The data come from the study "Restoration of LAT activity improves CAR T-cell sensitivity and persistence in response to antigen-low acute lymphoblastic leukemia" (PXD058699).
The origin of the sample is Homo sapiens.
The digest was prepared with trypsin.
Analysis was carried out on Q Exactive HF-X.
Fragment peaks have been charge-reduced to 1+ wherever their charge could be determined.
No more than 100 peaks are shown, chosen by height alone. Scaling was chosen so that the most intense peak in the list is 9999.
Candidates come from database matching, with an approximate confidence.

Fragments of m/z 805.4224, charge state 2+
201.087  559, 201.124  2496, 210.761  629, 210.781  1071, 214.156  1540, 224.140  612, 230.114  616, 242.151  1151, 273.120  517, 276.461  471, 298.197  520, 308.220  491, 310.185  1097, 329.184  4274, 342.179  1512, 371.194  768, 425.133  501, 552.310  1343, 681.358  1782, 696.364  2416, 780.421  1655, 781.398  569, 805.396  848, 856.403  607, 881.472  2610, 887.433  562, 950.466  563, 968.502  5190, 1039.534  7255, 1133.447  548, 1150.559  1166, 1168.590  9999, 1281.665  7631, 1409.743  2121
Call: TVQIEASTVEIEER[+6.0201] (confident, 99%)
Molecular formula: C61[13C]6H114N18O27; Share of listed intensity explained: 84%; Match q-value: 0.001; Neutral mass: 1608.830 Da
Assignments:
ion	m/z
EA internal	201.087
b2	201.124
QI-CO internal	214.156
QI internal	242.151
y2	310.185
b3	329.184
QIE internal	371.194
y4	552.310
y5	681.358
y12-H2O++	696.364
y6	780.421
y7	881.472
y8	968.502
y9	1039.534
y10-H2O	1150.559
y10	1168.590
y11	1281.665
y12	1409.743